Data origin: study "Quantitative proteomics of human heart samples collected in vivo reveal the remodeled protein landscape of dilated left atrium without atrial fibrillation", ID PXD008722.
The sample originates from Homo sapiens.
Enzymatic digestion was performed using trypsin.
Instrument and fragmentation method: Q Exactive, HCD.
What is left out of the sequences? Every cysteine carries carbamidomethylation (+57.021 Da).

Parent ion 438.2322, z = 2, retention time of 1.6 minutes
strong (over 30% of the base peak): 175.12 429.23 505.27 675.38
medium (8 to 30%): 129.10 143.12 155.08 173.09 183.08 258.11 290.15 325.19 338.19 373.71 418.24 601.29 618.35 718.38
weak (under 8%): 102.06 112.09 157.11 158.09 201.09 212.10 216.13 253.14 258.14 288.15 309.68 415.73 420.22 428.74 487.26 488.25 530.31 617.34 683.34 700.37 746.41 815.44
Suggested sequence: EAGISKDR
Match probability: 0.99
Elemental formula: C35H62N12O14
Calculated monoisotopic mass: 874.4508 Da
Mass error: -1.1 ppm
Protein: Transaldolase (TALDO1, P37837)
Protein positions: 131-138
Taxon: Homo sapiens
Explained peaks:
- 102.06: a1
- 112.09: imm(R-NH3)
- 157.11: y1-H2O
- 158.09: y1-NH3
- 173.09: a2
- 175.12: y1
- 183.08: b2-H2O
- 201.09: b2
- 216.13: internal-SK
- 253.14: y4++
- 258.11: b3
- 258.14: internal-GIS
- 290.15: y2
- 309.68: y5++
- 338.19: y6++
- 373.71: y7++
- 418.24: y3
- 429.23: p-H2O++
- 487.26: y4-H2O
- 488.25: y4-NH3
- 505.27: y4
- 618.35: y5
- 675.38: y6
- 683.34: b7-H2O
- 746.41: y7
Probable co-eluting peptide: RTSLAGGGR (2+, m/z 437.75): y6 530.31, y7 617.34, b8 700.37, y8 718.38